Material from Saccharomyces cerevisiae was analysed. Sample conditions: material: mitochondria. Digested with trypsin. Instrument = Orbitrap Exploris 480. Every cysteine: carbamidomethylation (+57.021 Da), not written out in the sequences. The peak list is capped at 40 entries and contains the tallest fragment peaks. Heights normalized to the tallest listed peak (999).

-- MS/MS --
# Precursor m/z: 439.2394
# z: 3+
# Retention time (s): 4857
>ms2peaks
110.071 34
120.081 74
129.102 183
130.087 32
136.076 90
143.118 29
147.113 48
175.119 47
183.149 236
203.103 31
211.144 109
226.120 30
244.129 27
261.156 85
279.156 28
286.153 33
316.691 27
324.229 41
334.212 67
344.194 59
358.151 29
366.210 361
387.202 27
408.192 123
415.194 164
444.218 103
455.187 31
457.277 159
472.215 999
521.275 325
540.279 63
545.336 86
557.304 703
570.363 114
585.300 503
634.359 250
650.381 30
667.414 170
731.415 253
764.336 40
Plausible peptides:
#1 REEGIPLLM[Oxidation]NK	firm, 99%
Mods: oxidation on M9 | Elemental formula: C56H98N16O18S | Theoretical neutral mass: 1314.6966 Da | Precursor mass error: -0.2 ppm | Explained intensity: 89% | Bond coverage: 9 of 10 | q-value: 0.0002 | Protein match: Probable 2-methylcitrate dehydratase (PDH1, Q12428) | Order taken from the database: R1-E2
Assigned peaks: {"y1-18": 129.10, "y1-17": 130.09, "y1": 147.11, "int. IP-28": 183.15, "int. IP": 211.14, "y2-17": 244.13, "y2": 261.16, "b2": 286.15, "int. IPL": 324.23, "y6-64^2+": 334.21, "y9^3+": 344.19, "y6^2+": 366.21, "a3": 387.20, "y3": 408.19, "b3": 415.19, "a4": 444.22, "b4-17": 455.19, "y4-64": 457.28, "b4": 472.22, "y4": 521.28, "a5": 557.30, "y5-64": 570.36, "b5": 585.30, "y5": 634.36, "y6-64": 667.41, "y6": 731.42}